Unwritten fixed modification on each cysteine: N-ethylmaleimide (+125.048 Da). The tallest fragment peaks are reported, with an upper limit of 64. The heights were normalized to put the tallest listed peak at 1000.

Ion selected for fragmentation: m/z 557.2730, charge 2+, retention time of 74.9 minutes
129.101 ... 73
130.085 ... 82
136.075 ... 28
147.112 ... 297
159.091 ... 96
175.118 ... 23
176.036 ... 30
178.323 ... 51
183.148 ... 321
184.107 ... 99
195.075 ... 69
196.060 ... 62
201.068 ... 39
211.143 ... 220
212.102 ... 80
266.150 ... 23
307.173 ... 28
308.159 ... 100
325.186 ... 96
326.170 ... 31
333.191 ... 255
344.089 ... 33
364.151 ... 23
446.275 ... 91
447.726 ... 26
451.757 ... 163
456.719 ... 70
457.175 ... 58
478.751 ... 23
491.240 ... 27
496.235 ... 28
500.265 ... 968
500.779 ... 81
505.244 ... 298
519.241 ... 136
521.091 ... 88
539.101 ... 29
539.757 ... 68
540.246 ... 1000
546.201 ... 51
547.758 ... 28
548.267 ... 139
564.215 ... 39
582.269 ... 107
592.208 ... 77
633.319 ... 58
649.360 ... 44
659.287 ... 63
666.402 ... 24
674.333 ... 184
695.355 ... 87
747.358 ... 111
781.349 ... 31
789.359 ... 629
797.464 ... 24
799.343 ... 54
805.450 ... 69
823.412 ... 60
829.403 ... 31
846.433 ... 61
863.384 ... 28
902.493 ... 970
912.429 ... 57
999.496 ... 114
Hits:
#1 NPIDCLWK (confidence 0.99)
Modified residues: only the fixed ones; Theoretical neutral mass: 1112.5325 Da; Precursor error: -0.9 ppm; Cleavages seen: 7 of 7
Peaks accounted for: [(147.112, "y1"), (333.191, "y2"), (446.275, "y3"), (674.333, "y4"), (789.359, "y5"), (999.496, "y7"), (212.102, "b2"), (325.186, "b3"), (781.349, "b6"), (129.101, "y1-18"), (130.085, "y1-17"), (491.240, "y7-18^2"), (195.075, "b2-17"), (307.173, "b3-18"), (308.159, "b3-17"), (184.107, "a2"), (548.267, "prec-18^2"), (326.170, "PID internal"), (457.175, "IDC internal"), (159.091, "imm. W")]

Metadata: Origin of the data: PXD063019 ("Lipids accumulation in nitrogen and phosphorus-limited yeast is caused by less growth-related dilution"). The study's record names Yarrowia lipolytica and Rhodotorula toruloides. Experimental condition: strain: IFO0880; material: cells; method: label-free data-dependent acquisition, Orbitrap Fusion Lumos. Proteins were digested with trypsin. Spectra were acquired by HCD fragmentation.